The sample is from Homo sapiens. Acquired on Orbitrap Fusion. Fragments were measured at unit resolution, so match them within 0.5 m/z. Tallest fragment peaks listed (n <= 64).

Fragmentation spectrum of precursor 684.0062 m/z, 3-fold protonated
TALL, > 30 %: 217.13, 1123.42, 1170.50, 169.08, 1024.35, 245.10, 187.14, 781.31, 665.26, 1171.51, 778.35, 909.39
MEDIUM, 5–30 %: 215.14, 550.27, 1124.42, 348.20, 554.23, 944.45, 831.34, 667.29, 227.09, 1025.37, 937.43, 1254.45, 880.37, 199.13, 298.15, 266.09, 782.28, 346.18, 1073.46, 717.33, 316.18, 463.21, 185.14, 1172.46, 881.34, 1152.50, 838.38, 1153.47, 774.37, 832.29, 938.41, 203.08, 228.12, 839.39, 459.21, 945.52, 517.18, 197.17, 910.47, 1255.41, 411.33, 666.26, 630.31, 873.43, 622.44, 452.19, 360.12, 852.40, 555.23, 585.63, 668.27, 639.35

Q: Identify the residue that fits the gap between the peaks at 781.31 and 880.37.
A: The gap amounts to 99.06; the matching residue is valine (V) at residue mass 99.07.

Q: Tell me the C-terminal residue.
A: The residue is arginine (R).

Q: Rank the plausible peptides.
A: HQSSNLNVPELNSINMSR(+10) (prob. 0.99)

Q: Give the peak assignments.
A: y10 = 1170.50; b7 = 781.31; y10 M+1 = 1171.51; b5 = 554.23; y8 = 944.45; y7 = 831.34; b6 or b12++ = 667.29; b8 = 880.37; b2 = 266.09; b7 M+1 = 782.28; y9 = 1073.46; y6 = 717.33; y1 = 185.14; b8 M+1 = 881.34; y10-H2O = 1152.50; y7 M+1 = 832.29; y8 M+1 = 945.52; y4 = 517.18; y5 = 630.31; a8 = 852.40; b5 M+1 = 555.23; y10++ = 585.63; a6 = 639.35

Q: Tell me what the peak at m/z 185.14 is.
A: Identity of m/z 185.14: y1 - the last residue (R), charge 1+.

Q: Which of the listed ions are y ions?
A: y1, y4, y5, y6, y7, y8, y9 and y10.

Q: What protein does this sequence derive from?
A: Ran-binding protein 9 (RANBP9, Q96S59), residues 532 to 549.